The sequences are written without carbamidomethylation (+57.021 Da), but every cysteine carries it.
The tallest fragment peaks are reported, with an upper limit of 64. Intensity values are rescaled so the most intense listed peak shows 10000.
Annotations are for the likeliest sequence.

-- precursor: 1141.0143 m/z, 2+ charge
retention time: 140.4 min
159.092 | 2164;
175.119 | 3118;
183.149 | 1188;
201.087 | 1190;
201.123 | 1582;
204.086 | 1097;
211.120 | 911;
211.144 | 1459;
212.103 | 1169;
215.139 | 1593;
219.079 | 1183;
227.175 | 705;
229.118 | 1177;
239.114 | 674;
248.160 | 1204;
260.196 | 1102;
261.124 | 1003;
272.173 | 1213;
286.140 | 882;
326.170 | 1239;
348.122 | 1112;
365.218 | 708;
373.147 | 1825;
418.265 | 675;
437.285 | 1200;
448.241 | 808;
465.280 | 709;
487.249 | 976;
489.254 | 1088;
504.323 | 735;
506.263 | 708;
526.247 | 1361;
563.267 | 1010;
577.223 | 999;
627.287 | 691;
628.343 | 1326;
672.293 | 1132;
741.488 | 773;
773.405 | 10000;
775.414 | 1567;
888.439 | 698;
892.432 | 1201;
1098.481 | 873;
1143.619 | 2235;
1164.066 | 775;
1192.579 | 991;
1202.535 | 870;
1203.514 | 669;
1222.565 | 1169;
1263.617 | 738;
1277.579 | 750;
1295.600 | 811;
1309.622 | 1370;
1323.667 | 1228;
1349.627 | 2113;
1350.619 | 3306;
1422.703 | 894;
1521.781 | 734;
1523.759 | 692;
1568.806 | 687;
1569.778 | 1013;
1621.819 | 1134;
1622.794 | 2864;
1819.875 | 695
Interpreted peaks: 159.09 (imm. W), 201.09 (b2), 248.16 (y2), 286.14 (internal EVG), 326.17 (internal DPI), 448.24 (y4), 526.25 (internal PIDAE), 563.27 (y5), 577.22 (internal PSNYD), 672.29 (b6), 773.41 (y7), 888.44 (y8), 1098.48 (b10-H2O), 1349.63 (y12), 1350.62 (y12 isotope)
Best candidate: AEVGEWIM(ox)PSNYDPIDAETK
Confidence: high
Competing matches: n/a
Modified residues: oxidation on M8 | Elemental formula: C100H149N23O36S | Theoretical neutral mass: 2280.0256 Da | Precursor mass error: -5.1 ppm | Share of listed intensity explained: 35% | Backbone bonds with an ion: 8 of 19 | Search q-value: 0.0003 | Species: Schistosoma mansoni | Observed mass: 2280.014 Da | Residues the ladder does not order: A1-E2, V3-W6, I7-M8, P9-Y12, P14-I15, A17-E18, T19-K20

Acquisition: Derived from Schistosoma mansoni. Sample details: material: male head; time: adult, 45 days after mouse infection; sex: male. Proteins were cut into peptides with trypsin.